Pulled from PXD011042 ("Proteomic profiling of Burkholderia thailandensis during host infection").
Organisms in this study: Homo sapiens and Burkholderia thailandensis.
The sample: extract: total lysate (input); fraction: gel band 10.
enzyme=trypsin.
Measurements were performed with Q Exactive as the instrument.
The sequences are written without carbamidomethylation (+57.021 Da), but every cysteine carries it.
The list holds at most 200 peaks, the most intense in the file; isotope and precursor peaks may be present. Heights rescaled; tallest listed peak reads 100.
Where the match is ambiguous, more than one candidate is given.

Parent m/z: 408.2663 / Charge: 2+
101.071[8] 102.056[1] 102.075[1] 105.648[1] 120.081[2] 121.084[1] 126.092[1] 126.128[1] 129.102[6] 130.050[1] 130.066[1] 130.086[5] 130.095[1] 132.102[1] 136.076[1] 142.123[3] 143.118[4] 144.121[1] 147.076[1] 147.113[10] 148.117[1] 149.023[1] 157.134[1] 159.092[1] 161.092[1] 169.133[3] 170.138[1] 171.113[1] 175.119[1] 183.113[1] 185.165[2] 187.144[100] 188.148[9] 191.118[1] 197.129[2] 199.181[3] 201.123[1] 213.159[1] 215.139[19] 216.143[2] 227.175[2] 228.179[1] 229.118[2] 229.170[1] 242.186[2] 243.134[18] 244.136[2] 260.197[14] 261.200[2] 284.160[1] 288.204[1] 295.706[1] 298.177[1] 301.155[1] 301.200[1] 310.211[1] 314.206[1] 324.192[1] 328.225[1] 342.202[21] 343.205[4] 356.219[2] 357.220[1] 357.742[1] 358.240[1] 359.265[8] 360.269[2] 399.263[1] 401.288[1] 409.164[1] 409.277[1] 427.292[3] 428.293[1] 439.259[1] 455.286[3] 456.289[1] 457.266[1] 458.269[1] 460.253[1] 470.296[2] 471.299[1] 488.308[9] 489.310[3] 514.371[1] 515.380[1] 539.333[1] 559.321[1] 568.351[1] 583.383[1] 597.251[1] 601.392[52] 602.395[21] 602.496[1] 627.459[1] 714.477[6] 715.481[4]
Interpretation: TLLEVIK
ID confidence: 99%
PTMs: none
Molecular formula: C38H70N8O11
Calculated monoisotopic mass: 814.5164 Da
Precursor mass error: +2.0 ppm
Matched intensity: 89%
Bonds covered: 6 of 6
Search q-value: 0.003
Protein match: Bacterial DNA-binding family protein (C7S16_3582, A0AAW9D5C1)
Organism: Burkholderia thailandensis
Neutral mass: 814.518 Da
Cleavage: one end was not made by the enzyme
Stretches of unproven order: none
Identified fragments: 102.056 imm. E; 129.102 y1-H2O; 130.086 y1-NH3; 147.113 y1; 148.117 y1 iso1; 185.165 internal VI-CO; 187.144 a2; 188.148 a2 iso1; 197.129 b2-H2O; 199.181 internal LL-CO; 201.123 internal EV-CO; 213.159 internal VI; 215.139 b2; 216.143 b2 iso1; 227.175 internal LL; 228.179 internal LL iso1; 229.118 internal EV; 242.186 y2-H2O; 243.134 internal LE; 244.136 internal LE iso1; 260.197 y2; 261.200 y2 iso1; 301.200 y5 2+; 310.211 b3-H2O; 324.192 internal LEV-H2O; 328.225 b3; 342.202 internal LEV; 343.205 internal LEV iso1; 356.219 internal LLE; 357.220 internal LLE iso1; 357.742 y6 2+; 358.240 y6 2+ iso1; 359.265 y3; 360.269 y3 iso1; 399.263 p-H2O 2+; 439.259 b4-H2O; 455.286 internal LLEV; 456.289 internal LLEV iso1; 457.266 b4; 458.269 b4 iso1; 470.296 y4-H2O; 471.299 y4-H2O iso1; 488.308 y4; 489.310 y4 iso1; 583.383 y5-H2O; 601.392 y5; 602.395 y5 iso1; 714.477 y6; 715.481 y6 iso1